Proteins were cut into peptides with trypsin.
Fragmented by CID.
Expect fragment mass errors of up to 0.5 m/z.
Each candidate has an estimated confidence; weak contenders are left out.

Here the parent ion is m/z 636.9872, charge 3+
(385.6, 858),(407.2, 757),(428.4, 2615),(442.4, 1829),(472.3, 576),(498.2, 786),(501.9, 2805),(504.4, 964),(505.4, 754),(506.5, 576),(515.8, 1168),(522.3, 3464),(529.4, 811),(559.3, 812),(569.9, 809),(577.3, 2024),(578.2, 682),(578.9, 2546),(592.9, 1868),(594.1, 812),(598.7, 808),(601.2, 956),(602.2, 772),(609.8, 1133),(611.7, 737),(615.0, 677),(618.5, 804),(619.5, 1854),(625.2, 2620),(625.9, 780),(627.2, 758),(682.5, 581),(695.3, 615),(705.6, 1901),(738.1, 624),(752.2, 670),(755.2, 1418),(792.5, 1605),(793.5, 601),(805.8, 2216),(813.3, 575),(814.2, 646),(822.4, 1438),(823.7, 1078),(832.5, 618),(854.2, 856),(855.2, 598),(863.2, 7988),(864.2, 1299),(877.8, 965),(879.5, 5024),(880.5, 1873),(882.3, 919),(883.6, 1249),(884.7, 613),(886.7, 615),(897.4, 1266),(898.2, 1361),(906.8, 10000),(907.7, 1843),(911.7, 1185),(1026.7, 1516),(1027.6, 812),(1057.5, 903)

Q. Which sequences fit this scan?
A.
* PSDTVRNLFSSQGIMEK (confidence 99%)

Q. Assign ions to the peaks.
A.
  407.2 y3
  442.4 b8^2
  472.3 a5
  515.8 b9^2
  559.3 b10^2 or y5-18
  577.3 y5
  578.2 y5 iso1
  705.6 y12^2 or y6
  752.2 b14^2
  755.2 y13^2
  792.5 y7
  793.5 y7 iso1
  805.8 y14^2
  863.2 y15^2
  879.5 y8
  880.5 y8 iso1
  882.3 b16^2
  883.6 b8
  884.7 b8 iso1
  906.8 y16^2
  1026.7 y9
  1027.6 y9 iso1

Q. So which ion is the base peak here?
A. The signal at m/z 906.8 is annotated y16^2: the last 16 residues (SDTVRNLFSSQGIMEK), charge 2+.

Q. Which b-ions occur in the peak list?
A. b8, b9, b14 and b16.